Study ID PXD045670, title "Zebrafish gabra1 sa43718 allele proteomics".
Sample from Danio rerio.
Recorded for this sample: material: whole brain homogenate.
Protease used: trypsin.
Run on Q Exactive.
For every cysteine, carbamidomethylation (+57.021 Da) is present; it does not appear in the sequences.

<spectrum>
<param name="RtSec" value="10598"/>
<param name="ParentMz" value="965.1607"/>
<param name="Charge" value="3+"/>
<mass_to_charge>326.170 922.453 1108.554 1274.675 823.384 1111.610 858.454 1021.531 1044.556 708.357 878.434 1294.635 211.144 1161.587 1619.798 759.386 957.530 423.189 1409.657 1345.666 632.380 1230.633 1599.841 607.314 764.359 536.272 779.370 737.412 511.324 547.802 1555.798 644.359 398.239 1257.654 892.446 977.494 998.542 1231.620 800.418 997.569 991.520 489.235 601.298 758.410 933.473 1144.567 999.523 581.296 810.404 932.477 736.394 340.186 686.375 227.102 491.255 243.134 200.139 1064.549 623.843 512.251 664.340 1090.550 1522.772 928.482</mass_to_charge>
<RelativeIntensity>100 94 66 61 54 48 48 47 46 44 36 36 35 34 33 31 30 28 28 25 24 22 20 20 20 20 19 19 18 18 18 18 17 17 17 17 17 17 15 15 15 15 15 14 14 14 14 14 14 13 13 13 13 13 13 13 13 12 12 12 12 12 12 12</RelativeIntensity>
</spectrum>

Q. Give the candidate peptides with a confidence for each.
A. IPTAKPELFNYPLDWSVVDTALM[Oxidation]EK
Chance of being right: 0.99

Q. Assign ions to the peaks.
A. 423.19 -> y3 | 536.27 -> y4 | 607.31 -> y5 | 708.36 -> y6 | 823.38 -> y7 | 922.45 -> y8 | 1021.53 -> y9 | 1108.55 -> y10 | 1294.64 -> y11 | 1409.66 -> y12 | 1619.80 -> y14 | 810.40 -> y14 2+ | 211.14 -> b2 | 511.32 -> b5 | 737.41 -> b7 | 997.57 -> b9 | 1111.61 -> b10 | 1274.68 -> b11 | 686.38 -> b12 2+ | 1599.84 -> b14 | 800.42 -> b14 2+ | 644.36 -> y6-CH4SO | 759.39 -> y7-CH4SO | 858.45 -> y8-CH4SO | 957.53 -> y9-CH4SO | 1044.56 -> y10-CH4SO | 1090.55 -> y10-H2O | 1230.63 -> y11-CH4SO | 1345.67 -> y12-CH4SO | 1555.80 -> y14-CH4SO | 547.80 -> b10-NH3 2+ | 1257.65 -> b11-NH3 | 977.49 -> b17-H2O 2+ | 200.14 -> int AK | 227.10 -> int PE | 243.13 -> int EL | 326.17 -> int PLD | 340.19 -> int PEL | 398.24 -> int PTAK | 489.24 -> int YPLD | 512.25 -> int PLDW | 601.30 -> int PELFN | 764.36 -> int PELFNY